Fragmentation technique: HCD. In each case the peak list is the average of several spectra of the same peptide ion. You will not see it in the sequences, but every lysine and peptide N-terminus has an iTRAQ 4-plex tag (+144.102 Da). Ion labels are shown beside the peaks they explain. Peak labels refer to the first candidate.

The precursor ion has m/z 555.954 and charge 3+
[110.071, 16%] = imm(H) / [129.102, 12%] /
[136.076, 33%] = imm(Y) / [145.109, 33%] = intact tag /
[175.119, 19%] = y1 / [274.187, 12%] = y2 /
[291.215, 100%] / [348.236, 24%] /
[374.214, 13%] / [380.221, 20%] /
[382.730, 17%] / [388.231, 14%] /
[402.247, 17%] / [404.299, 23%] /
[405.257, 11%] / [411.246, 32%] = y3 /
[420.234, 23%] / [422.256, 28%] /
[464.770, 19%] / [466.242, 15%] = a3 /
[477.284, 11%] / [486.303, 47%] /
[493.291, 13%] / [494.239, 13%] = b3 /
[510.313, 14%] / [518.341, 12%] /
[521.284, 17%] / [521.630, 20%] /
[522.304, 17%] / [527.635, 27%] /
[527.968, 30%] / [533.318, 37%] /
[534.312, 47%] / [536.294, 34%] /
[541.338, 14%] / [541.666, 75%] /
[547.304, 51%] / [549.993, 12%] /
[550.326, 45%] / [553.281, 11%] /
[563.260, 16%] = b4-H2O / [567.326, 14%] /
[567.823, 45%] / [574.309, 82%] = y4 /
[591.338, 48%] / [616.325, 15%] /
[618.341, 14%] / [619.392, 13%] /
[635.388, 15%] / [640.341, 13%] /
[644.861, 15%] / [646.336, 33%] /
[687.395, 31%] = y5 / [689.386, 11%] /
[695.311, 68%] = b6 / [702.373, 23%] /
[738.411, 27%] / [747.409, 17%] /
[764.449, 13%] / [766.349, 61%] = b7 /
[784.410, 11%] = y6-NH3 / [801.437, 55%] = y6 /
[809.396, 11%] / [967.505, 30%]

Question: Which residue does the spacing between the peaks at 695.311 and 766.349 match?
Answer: The spacing comes out at 71.038. That corresponds to alanine (A), residue mass 71.037.

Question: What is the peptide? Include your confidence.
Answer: DAYSGGAVNLYHVR (99%)

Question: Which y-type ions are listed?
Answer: y1, y2, y3, y4, y5 and y6.

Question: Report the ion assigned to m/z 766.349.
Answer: The signal at m/z 766.349 is annotated b7: the first 7 residues (DAYSGGA), charge 1+.

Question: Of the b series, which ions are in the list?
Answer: b3, b6 and b7.